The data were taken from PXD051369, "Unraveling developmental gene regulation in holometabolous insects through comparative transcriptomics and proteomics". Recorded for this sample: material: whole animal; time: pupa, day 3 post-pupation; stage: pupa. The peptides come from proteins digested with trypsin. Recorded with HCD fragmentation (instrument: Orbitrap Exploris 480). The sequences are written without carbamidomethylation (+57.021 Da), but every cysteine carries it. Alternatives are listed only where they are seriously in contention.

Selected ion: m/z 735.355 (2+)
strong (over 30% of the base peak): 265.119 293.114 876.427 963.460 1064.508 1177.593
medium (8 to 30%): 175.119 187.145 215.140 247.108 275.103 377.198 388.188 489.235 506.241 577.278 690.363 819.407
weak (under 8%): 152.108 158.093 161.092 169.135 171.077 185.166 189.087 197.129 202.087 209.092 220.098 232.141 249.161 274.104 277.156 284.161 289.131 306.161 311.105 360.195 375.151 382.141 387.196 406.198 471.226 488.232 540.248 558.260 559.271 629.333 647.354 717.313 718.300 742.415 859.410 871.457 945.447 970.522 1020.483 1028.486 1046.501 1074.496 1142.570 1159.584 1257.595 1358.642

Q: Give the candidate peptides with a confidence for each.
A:
1. EYLTSGELAEAMR: very strong, 99%

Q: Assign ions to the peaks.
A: 175.119: y1, 306.161: y2, 377.198: y3, 506.241: y4, 577.278: y5, 690.363: y6, 819.407: y7, 876.427: y8, 963.460: y9, 1064.508: y10, 1177.593: y11, 293.114: b2, 406.198: b3, 158.093: y1-NH3, 289.131: y2-NH3, 488.232: y4-H2O, 559.271: y5-H2O, 945.447: y9-H2O, 1046.501: y10-H2O, 1159.584: y11-H2O, 275.103: b2-H2O, 388.188: b3-H2O, 489.235: b4-H2O, 265.119: a2, 161.092: internal TS-CO, 171.077: internal TS-H2O, 187.145: internal LT-CO, 189.087: internal TS, 197.129: internal LT-H2O, 215.140: internal LT, 249.161: internal YL-CO, 274.104: internal SGE, 277.156: internal YL, 375.151: internal TSGE